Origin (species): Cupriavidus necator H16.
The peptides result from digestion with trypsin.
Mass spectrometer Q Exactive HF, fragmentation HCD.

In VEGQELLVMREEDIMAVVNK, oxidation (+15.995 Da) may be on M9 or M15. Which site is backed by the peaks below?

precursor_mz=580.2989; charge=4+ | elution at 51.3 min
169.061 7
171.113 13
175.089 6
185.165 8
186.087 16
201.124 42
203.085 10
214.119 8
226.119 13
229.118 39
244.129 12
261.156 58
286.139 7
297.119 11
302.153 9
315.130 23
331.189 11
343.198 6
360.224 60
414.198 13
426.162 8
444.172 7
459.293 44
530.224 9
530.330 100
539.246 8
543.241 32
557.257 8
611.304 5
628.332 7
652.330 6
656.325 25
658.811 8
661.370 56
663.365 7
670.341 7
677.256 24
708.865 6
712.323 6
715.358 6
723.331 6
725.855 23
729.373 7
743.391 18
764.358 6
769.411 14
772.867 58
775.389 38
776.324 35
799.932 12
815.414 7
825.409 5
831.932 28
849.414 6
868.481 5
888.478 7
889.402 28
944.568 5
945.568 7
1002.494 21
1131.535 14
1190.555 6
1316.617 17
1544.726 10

Putting the modification on M9 matches y6^2 at 331.189, y6 at 661.370 and b13^2 at 772.867; putting it on M15 does not. The modification is located at M9, i.e. VEGQELLVM(+15.99)REEDIMAVVNK.

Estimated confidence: 0.99
Annotated peaks: 171.113 is AV internal, 175.089 is MA-CO internal, 186.087 is GQ internal, 201.124 is a2, 203.085 is MA internal, 214.119 is VN internal, 229.118 is b2, 244.129 is y2-NH3, 261.156 is y2, 286.139 is b3, 297.119 is EGQ-H2O internal, 302.153 is MAV internal, 315.130 is EGQ internal, 331.189 is y6^2, 343.198 is y3-NH3, 360.224 is y3, 414.198 is b4, 444.172 is EGQE internal, 459.293 is y4, 530.224 is REED internal, 530.330 is y5, 543.241 is b5, 628.332 is a6, 656.325 is b6, 661.370 is y6, 715.358 is b12^2, 725.855 is y12^2, 743.391 is y13-CH4SO^2, 764.358 is b13-NH3^2, 769.411 is b7, 772.867 is b13^2, 775.389 is y13^2, 799.932 is y14-CH4SO^2, 831.932 is y14^2, 868.481 is b8, 888.478 is y15^2, 1544.726 is b13